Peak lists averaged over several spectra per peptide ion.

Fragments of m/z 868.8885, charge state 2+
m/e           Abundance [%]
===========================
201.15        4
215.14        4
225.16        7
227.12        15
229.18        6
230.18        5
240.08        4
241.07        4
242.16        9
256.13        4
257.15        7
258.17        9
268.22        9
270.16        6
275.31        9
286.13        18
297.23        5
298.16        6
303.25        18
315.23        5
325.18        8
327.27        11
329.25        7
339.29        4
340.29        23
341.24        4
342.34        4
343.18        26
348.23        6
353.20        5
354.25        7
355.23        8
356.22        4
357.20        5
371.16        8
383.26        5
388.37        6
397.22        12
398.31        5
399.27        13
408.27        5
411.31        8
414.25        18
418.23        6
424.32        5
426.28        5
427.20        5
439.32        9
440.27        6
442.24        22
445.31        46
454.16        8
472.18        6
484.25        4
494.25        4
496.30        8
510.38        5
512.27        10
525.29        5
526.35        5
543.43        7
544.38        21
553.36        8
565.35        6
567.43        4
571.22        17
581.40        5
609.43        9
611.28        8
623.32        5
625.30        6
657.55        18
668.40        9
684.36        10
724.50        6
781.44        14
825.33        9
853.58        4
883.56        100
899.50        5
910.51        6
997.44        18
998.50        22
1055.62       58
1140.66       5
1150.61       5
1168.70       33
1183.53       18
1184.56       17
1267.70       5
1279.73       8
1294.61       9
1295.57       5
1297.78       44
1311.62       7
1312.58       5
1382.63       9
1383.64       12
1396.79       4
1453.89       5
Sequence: SGPIAQWGDMEFN(+0.98)GAR (0.90)
Molecular formula: C75H109N21O25S; Calculated mass: 1735.7624 Da; Intensity explained: 18%; Source protein: Leucine-specific-binding protein (livK, P04816); Taxon: Escherichia coli
Ions assigned: 286.13 y3-NH3, 303.25 y3, 1183.53 y10, 997.44 y9, 1184.56 y10 isotope, 327.27 a4, 1382.63 y12, 242.16 b3, 825.33 y7, 1294.61 y11-NH3, 355.23 b4, 1311.62 y11, 418.23 y4, 229.18 y2-NH3, 565.35 y5, 426.28 b5, 526.35 a6, 408.27 b5-H2O, 1312.58 y11 isotope, 1295.57 y11-NH3 isotope

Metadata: The specimen is from Escherichia coli. Peptide fragmentation: HCD. Fragment masses are of low resolution, good to about 0.5 m/z.